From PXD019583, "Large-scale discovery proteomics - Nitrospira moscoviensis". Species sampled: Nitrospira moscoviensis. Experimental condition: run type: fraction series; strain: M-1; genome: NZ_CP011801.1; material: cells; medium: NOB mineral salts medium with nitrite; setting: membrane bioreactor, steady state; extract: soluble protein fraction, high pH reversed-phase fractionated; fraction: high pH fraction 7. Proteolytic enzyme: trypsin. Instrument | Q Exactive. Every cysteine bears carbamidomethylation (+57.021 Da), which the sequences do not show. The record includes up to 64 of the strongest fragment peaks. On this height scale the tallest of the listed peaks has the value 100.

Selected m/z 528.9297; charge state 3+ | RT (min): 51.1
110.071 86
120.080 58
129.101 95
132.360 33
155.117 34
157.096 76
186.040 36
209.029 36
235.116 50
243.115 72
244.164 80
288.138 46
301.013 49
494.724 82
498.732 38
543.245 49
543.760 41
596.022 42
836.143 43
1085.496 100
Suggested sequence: VGVMIPHFCYHPK
Estimated confidence: 0.90
Mods: only the fixed ones; Theoretical neutral mass: 1583.7741 Da; Intensity explained: 63%; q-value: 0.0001; From protein: NADH-quinone oxidoreductase (nuoG, A0A0K2G7Z6); Protein positions: 31-43; Taxon: Nitrospira moscoviensis; Neutral mass: 1583.767 Da
Interpreted peaks: 110.071 is imm(H); 120.080 is imm(F); 129.101 is a2; 157.096 is b2; 235.116 is internal PH; 244.164 is y2; 288.138 is internal GVM; 494.724 is y7++; 543.245 is y8++; 1085.496 is y8